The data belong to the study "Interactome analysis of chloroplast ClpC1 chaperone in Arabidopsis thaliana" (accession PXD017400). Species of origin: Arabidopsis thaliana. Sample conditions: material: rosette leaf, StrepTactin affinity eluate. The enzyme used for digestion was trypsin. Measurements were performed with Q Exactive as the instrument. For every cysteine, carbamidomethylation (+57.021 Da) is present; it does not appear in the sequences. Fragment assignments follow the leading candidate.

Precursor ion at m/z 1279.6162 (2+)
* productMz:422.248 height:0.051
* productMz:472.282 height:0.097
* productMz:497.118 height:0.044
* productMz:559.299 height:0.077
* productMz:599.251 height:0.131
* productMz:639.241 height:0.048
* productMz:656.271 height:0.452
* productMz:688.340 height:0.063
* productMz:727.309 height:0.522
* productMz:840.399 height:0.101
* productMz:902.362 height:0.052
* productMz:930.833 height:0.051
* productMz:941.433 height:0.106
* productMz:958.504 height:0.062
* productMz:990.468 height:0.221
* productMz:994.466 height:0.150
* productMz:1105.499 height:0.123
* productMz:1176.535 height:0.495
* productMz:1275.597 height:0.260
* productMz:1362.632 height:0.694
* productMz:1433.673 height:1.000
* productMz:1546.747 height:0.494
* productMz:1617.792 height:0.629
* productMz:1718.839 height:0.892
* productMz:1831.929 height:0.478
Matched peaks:
422.248: y3
559.299: y4
599.251: b5
639.241: b6-NH3
656.271: b6
688.340: y5
727.309: b7
840.399: b8
941.433: b9
990.468: y8
994.466: b10-H2O
1105.499: y9
1176.535: y10
1275.597: y11
1362.632: y12
1433.673: y13
1546.747: y14
1617.792: y15
1718.839: y16
1831.929: y17
ID: (pyro)-QMVQEGALTALASVADSSQEHFQK - 0.99
Molecular formula: C109H172N30O39S
Monoisotopic mass: 2557.2119 Da
Precursor error: +2.3 ppm
Cleavages seen: 15 of 23
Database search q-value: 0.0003